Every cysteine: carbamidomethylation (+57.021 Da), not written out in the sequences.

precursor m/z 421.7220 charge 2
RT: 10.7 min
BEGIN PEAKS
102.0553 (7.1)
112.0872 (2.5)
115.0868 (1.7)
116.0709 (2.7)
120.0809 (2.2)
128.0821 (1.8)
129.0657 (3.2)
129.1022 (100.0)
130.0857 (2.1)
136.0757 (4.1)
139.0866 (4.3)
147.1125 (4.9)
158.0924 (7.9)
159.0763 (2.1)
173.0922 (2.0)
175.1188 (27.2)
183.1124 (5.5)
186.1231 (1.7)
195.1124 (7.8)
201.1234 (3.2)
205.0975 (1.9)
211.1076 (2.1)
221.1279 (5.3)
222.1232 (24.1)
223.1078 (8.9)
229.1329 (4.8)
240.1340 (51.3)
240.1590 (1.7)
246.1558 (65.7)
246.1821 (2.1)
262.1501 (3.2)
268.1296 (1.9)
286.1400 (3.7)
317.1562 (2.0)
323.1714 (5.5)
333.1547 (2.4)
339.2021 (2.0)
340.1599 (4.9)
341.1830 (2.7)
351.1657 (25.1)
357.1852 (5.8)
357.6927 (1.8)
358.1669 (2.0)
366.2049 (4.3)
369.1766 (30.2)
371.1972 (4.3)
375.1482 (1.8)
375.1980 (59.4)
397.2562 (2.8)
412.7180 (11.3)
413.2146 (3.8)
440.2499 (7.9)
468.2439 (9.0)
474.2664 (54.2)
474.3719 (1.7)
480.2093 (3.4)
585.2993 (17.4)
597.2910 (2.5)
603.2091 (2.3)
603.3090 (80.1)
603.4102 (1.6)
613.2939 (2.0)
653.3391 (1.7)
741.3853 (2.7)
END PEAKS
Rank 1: [-17.0265]-QKEVEAR - high
PTMs: cyclisation to pyroglutamate on the N-terminus
Elemental formula: C35H59N11O13
Error: +0.1 ppm
Intensity explained: 69%
Protein match: Uncharacterized protein (AXG93_209s1180, A0A176VHK3)
Protein's organism: Marchantia polymorpha
Precursor neutral mass: 841.429 Da
Assigned peaks:
- immonium E, 102.0553
- immonium R-NH3, 112.0872
- y_1-NH3, 158.0924
- y_1, 175.1188
- b_2-H2O, 222.1232
- b_2-NH3, 223.1078
- b_2, 240.1340
- y_2, 246.1558
- a_3, 341.1830
- b_3-H2O, 351.1657
- y_3-H2O, 357.1852
- y_6-NH3++, 357.6927
- y_6++, 366.2049
- b_3, 369.1766
- y_3, 375.1980
- parent-H2O++, 412.7180
- a_4, 440.2499
- b_4, 468.2439
- y_4, 474.2664
- y_5-H2O, 585.2993
- b_5, 597.2910
- y_5, 603.3090

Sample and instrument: The biological material was derived from Marchantia polymorpha. Recorded for this sample: run type: fraction series; material: thallus with rhizoids; pooled conditions: Tak-1, Tak-2, Mpfer-1, Mpmri-1; extract: strong cation exchange fractionation; fraction: SCX fraction 5. Digestion enzyme: trypsin. Instrument: Q Exactive Plus; fragmentation: HCD.